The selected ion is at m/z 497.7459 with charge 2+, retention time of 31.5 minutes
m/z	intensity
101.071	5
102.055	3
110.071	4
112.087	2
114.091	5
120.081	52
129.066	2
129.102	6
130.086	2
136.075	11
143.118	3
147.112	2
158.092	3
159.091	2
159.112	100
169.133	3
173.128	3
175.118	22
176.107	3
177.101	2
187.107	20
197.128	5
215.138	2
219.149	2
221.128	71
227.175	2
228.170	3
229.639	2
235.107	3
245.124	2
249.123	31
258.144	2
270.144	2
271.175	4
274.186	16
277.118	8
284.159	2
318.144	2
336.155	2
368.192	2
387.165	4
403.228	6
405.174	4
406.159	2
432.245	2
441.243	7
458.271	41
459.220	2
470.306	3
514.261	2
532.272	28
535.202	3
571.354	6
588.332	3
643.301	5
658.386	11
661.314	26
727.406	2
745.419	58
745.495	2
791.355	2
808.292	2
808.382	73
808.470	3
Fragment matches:
m/z 102.055: Imm-E
m/z 112.087: Imm-R-NH3
m/z 120.081: Imm-F
m/z 158.092: y1-NH3
m/z 159.112: a2
m/z 175.118: y1
m/z 187.107: b2
m/z 274.186: y2
m/z 277.118: int. FE
m/z 403.228: y3
m/z 406.159: int. FEE
m/z 514.261: y4-H2O
m/z 532.272: y4
m/z 535.202: int. FEEE
m/z 643.301: y5-H2O
m/z 661.314: y5
m/z 791.355: y6-NH3
m/z 808.382: y6
Best hit: SVFEEEVR
How sure: almost certain, 99%
Modified residues: none
Elemental formula: C43H67N11O16
Calculated monoisotopic mass: 993.4767 Da
Precursor mass error: +0.5 ppm
Cleavages seen: 6 of 7
Protein: Lamin-B2 (LMNB2, Q03252)
Observed mass: 993.477 Da
Order not fixed by the main ion series: S1-V2
Likely also present: TFSSIPVSR (2+, m/z 497.27): b2 249.123, b3 336.155, y4 458.271, y5 571.354, y6 658.386, y7 745.419

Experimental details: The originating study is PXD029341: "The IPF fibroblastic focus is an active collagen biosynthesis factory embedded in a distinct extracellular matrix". The biological material was derived from Homo sapiens. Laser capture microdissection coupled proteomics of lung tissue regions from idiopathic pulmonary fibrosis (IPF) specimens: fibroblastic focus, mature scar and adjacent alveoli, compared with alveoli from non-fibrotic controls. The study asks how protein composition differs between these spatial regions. Recorded for this sample: material: lung tissue, laser capture microdissected; clinical group: non-fibrotic control. The peptides come from proteins digested with trypsin. The fragmentation method was HCD, and the measurements were made on Q Exactive HF.